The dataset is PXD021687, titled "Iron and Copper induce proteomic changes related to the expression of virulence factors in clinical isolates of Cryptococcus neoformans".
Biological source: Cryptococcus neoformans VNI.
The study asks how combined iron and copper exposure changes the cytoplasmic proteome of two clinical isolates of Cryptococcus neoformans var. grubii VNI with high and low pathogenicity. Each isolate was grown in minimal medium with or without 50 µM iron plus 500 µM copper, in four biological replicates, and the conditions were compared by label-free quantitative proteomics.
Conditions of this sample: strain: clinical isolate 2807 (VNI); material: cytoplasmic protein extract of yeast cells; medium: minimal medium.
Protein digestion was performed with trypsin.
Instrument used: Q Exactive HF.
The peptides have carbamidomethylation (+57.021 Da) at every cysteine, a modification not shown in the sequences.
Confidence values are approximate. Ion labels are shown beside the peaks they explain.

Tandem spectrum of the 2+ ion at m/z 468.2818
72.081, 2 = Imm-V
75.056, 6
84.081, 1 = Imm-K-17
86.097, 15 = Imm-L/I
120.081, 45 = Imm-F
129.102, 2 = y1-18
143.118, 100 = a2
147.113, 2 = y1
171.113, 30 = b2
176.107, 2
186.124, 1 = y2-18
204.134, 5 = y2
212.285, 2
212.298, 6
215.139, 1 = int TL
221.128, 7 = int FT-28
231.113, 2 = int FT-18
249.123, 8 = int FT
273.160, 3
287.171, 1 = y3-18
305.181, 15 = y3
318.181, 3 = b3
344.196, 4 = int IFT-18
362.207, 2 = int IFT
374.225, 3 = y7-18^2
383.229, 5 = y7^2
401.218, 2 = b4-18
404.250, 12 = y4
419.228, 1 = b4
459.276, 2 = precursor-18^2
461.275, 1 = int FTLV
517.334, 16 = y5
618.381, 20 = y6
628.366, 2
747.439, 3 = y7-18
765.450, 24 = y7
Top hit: GIFTLVTGK
Confidence in the match: confident, 99%
PTMs: none | Chemical formula: C44H74N10O12 | Calculated mass: 934.5488 Da | From protein: Glutamine-dependent NAD(+) synthetase (CNAG_01912, J9VV24) | Residues: 460-468